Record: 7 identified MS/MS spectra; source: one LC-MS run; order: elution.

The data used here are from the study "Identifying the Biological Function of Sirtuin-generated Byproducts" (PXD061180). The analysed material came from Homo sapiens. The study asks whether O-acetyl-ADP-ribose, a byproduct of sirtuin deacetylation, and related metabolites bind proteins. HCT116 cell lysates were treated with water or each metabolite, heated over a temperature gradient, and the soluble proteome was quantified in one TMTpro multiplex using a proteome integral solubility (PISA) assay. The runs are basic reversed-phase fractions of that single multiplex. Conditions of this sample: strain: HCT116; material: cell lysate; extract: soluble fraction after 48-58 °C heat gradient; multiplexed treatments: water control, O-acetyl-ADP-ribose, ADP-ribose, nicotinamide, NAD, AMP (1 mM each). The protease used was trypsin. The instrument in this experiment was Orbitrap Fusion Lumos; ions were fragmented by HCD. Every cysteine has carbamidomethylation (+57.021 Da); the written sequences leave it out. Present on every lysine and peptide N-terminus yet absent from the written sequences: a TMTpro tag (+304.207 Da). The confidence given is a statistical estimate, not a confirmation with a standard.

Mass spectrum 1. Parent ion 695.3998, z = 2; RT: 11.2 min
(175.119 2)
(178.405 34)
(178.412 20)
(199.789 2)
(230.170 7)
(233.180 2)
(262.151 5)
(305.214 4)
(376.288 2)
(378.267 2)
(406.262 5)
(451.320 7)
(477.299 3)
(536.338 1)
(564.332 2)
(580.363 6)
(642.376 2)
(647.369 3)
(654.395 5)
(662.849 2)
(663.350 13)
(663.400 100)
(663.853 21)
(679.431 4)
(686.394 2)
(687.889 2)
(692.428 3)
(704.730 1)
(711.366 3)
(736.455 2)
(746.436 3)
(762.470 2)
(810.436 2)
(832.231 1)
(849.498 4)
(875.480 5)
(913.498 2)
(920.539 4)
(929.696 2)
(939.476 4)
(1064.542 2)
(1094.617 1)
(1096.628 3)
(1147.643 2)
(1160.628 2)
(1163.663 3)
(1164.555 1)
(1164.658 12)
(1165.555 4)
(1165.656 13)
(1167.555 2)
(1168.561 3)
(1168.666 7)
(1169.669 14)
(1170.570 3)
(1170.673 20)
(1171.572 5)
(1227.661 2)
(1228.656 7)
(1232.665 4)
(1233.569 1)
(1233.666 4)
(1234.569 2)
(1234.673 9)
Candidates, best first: {"TASM[Oxidation]VEK": "85%"}
PTMs: oxidation on M4; Neutral mass: 1388.785 Da; Termini: one end was not made by the enzyme
Assignments:
451.32 → y1
580.36 → y2
679.43 → y3
913.50 → y5
406.26 → b1
477.30 → b2
564.33 → b3
711.37 → b4
810.44 → b5
939.48 → b6
762.47 → y4-CH4SO
849.50 → y5-CH4SO
920.54 → y6-CH4SO
647.37 → b4-CH4SO
746.44 → b5-CH4SO
875.48 → b6-CH4SO
378.27 → a1
536.34 → a3
663.40 → prec-CH4SO 2+
686.39 → prec-H2O 2+
305.21 → intact tag

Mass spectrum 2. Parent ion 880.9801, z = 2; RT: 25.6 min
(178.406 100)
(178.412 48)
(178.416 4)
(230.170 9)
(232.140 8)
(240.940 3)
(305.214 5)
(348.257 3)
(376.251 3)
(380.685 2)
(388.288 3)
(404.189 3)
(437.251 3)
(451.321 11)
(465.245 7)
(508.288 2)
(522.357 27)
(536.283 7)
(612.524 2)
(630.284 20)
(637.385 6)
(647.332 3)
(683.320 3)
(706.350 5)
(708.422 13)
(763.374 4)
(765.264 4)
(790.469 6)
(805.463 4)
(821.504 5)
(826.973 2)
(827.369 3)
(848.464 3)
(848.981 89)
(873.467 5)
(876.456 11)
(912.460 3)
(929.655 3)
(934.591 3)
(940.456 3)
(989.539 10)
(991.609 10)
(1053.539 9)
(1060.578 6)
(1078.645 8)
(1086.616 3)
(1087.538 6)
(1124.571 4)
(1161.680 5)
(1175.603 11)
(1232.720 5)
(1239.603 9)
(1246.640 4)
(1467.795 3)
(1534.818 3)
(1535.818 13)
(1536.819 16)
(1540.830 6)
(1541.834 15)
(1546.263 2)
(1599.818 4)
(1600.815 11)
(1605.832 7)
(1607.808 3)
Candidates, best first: {"CAM[Oxidation]SGLIADAK": "99%"}
PTMs: oxidation on M3; Neutral mass: 1759.946 Da; Termini: one end was not made by the enzyme
Assignments:
451.32 → y1
522.36 → y2
637.39 → y3
708.42 → y4
821.50 → y5
934.59 → y6
991.61 → y7
1078.65 → y8
465.25 → b1
536.28 → b2
683.32 → b3
827.37 → b5
940.46 → b6
1053.54 → b7
1124.57 → b8
1239.60 → b9
1161.68 → y9-CH4SO
1232.72 → y10-CH4SO
706.35 → b4-CH4SO
763.37 → b5-CH4SO
876.46 → b6-CH4SO
989.54 → b7-CH4SO
1060.58 → b8-CH4SO
1175.60 → b9-CH4SO
1246.64 → b10-CH4SO
437.25 → a1
508.29 → a2
912.46 → a6
848.98 → prec-CH4SO 2+
305.21 → intact tag

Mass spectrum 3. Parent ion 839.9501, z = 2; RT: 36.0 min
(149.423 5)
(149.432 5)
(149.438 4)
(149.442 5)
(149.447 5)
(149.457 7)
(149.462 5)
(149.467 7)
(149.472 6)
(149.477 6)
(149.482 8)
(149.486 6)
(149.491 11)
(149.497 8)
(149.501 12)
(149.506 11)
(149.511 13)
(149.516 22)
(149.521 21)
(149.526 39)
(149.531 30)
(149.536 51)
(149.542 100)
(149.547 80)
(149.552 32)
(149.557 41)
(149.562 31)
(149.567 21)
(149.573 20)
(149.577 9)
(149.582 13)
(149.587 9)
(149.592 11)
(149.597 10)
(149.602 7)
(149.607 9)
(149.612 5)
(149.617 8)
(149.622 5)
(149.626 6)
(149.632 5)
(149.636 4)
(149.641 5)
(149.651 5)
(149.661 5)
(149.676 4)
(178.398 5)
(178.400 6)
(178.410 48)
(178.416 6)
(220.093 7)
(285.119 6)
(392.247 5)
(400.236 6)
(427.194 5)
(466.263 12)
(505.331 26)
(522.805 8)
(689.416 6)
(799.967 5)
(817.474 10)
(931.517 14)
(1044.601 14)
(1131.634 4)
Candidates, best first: {"SLPSQNLSQSLSN": "90%"}
PTMs: only the fixed ones; Neutral mass: 1677.886 Da; Termini: one end was not made by the enzyme
Assignments:
220.09 → y2
392.25 → b1
505.33 → b2
689.42 → b4
817.47 → b5
931.52 → b6
1044.60 → b7
1131.63 → b8

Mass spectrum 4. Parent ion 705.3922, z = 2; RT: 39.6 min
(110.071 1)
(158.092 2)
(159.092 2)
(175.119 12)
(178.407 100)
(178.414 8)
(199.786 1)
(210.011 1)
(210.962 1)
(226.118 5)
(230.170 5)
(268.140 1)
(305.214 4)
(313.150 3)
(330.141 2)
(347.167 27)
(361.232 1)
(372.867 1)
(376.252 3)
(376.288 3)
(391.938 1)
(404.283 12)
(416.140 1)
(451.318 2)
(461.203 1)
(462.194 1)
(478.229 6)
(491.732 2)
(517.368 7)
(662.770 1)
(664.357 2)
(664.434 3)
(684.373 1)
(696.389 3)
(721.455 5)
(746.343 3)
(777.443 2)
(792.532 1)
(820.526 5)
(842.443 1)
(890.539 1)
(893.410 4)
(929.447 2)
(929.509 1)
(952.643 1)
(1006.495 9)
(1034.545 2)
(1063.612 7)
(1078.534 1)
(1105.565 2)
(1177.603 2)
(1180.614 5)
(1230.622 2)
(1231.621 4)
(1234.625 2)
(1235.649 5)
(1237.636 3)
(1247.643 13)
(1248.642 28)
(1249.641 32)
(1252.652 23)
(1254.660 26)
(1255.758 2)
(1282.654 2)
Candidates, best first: {"VIFGVQDGDR": "99%"}
PTMs: only the fixed ones; Neutral mass: 1408.770 Da; Termini: one end was not made by the enzyme
Assignments:
175.12 → y1
347.17 → y3
462.19 → y4
746.34 → y7
893.41 → y8
1006.50 → y9
404.28 → b1
517.37 → b2
664.43 → b3
721.46 → b4
820.53 → b5
1063.61 → b7
1235.65 → b9
158.09 → y1-NH3
330.14 → y3-NH3
376.29 → a1
792.53 → a5
696.39 → prec-H2O 2+
416.14 → internal QDGD
305.21 → intact tag

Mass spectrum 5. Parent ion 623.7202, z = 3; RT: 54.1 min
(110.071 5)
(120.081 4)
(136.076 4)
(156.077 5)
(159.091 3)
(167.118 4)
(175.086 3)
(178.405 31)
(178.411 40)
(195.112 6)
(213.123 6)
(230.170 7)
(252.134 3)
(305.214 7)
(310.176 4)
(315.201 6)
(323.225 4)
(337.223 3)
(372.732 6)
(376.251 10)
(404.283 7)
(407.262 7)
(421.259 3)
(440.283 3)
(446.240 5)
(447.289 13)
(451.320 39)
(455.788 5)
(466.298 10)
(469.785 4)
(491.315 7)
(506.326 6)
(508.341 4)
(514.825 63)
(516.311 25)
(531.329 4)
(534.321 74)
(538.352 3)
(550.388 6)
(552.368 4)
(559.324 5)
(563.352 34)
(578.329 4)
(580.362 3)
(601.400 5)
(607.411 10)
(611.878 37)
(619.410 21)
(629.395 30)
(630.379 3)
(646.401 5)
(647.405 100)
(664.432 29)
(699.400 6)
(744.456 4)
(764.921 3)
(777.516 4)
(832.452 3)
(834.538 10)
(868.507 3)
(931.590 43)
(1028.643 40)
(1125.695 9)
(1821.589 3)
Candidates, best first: {"AASIPPPPGLGGVK": "99%"}
PTMs: only the fixed ones; Neutral mass: 1868.139 Da; Termini: one end was not made by the enzyme
Assignments:
451.32 → y1
550.39 → y2
607.41 → y3
664.43 → y4
777.52 → y5
834.54 → y6
931.59 → y7
466.30 → y7 2+
1028.64 → y8
514.83 → y8 2+
1125.70 → y9
563.35 → y9 2+
611.88 → y10 2+
376.25 → b1
447.29 → b2
534.32 → b3
647.41 → b4
744.46 → b5
516.31 → b3-H2O
629.40 → b4-H2O
506.33 → a3
619.41 → a4
167.12 → internal PP-CO
195.11 → internal PP
252.13 → internal PPG
446.24 → internal PPPPG
559.32 → internal PPPPGL
305.21 → intact tag

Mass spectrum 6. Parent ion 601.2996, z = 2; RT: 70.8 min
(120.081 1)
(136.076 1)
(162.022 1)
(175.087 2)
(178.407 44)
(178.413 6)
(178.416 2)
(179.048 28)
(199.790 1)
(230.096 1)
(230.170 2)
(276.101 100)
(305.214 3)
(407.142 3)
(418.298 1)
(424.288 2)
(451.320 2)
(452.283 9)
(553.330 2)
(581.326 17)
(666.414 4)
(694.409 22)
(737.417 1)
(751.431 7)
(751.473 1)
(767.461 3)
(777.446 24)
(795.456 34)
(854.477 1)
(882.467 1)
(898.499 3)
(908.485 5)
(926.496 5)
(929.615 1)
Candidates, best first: {"FELTMPC": "99%"}
PTMs: only the fixed ones; Neutral mass: 1200.585 Da; Termini: one end was not made by the enzyme
Assignments:
179.05 → y1
276.10 → y2
407.14 → y3
452.28 → b1
581.33 → b2
694.41 → b3
795.46 → b4
926.50 → b5
777.45 → b4-H2O
908.49 → b5-H2O
424.29 → a1
553.33 → a2
666.41 → a3
767.46 → a4
898.50 → a5
120.08 → Imm-F
305.21 → intact tag

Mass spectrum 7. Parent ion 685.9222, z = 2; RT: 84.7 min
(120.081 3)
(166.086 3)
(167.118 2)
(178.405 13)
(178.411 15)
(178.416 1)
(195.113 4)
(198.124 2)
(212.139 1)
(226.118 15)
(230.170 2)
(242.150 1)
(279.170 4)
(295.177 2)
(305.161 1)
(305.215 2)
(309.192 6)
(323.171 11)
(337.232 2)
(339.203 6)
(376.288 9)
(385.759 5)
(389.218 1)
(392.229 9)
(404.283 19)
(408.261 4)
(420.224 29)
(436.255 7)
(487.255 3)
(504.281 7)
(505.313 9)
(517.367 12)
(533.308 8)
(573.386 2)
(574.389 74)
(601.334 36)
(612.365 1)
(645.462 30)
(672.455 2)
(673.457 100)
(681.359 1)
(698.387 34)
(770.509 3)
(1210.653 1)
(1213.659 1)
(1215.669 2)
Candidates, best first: {"VLGVPPPQIF": "99%"}
PTMs: only the fixed ones; Neutral mass: 1369.830 Da; Termini: one end was not made by the enzyme
Assignments:
166.09 → y1
279.17 → y2
504.28 → y4
601.33 → y5
698.39 → y6
404.28 → b1
517.37 → b2
574.39 → b3
673.46 → b4
770.51 → b5
389.22 → y3-H2O
487.26 → y4-NH3
681.36 → y6-NH3
376.29 → a1
645.46 → a4
167.12 → internal PP-CO
195.11 → internal PP
198.12 → internal PQ-CO
226.12 → internal PQ
242.15 → internal QI
323.17 → internal PPQ
339.20 → internal PQI
420.22 → internal PPPQ
436.26 → internal PPQI
533.31 → internal PPPQI
120.08 → Imm-F
305.22 → intact tag